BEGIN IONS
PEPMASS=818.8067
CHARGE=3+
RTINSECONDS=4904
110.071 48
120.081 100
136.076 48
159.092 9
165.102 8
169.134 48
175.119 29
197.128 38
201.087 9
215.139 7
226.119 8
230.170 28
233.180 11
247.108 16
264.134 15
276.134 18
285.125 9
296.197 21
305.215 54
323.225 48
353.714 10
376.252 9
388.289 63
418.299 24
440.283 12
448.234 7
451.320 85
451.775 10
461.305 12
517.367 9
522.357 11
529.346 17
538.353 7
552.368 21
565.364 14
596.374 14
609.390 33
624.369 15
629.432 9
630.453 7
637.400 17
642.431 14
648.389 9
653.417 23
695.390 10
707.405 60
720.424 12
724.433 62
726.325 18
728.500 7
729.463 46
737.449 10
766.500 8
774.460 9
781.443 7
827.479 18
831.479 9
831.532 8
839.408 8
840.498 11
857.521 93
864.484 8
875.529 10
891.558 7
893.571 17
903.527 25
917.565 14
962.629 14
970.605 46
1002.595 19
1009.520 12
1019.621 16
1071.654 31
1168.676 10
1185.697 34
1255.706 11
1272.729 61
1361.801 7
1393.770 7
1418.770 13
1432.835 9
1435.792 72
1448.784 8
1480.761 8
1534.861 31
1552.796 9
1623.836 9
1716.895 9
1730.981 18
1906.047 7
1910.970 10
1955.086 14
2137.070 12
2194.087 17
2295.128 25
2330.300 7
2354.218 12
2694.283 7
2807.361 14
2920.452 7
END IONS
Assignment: QYK(tmtpro)PVVYSNTIQSLAAIVR, very strong
Modifications: a TMTpro tag on K3 | Formula: C106[13C]7H185N27[15N]2O31 | Calculated monoisotopic mass: 2453.3967 Da | Mass error: +0.6 ppm | Cleavages seen: 12 of 18 | Protein match: Guanine nucleotide-binding protein G(o) subunit alpha (Gnao1, P59215) | Location: 68-86 | Species: Rattus norvegicus | Observed mass: 2453.398 Da | Order not shown by the fragments: Q1-K3, P4-V5, A15-V18
Identified fragments: 175.119 = y1 +R, 529.346 = y5, 642.431 = y6 +L, 729.463 = y7 +S, 857.521 = y8 +Q, 970.605 = y9 +I, 1071.654 = y10 +T, 1185.697 = y11 +N, 1272.729 = y12 +S, 1435.792 = y13 +Y, 1534.861 = y14 +V, 1730.981 = y16 +PV, 724.433 = b3 +QYK(tmtpro), 1019.621 = b6 +PVV, 840.498 = y8-NH3, 1168.676 = y11-NH3, 1255.706 = y12-NH3, 1418.770 = y13-NH3, 707.405 = b3-NH3, 353.714 = b3-H2O^2+, 903.527 = b5-NH3, 451.775 = b5-H2O^2+, 1002.595 = b6-NH3, 264.134 = a2, 296.197 = internal-PVV, 629.432 = internal-K(tmtpro)PV, 728.500 = internal-K(tmtpro)PVV, 136.076 = imm. Y, 305.215 = intact tag

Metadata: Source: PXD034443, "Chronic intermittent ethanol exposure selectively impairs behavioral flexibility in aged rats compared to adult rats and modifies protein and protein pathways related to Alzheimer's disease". The sample was obtained from Rattus norvegicus. Sample details: material: hippocampus; time: young adult (8 weeks old at start); tmt mix: ethanol gavage and water gavage rats; fraction: 23. Digestion enzyme: trypsin. MS/MS acquired on Q Exactive HF.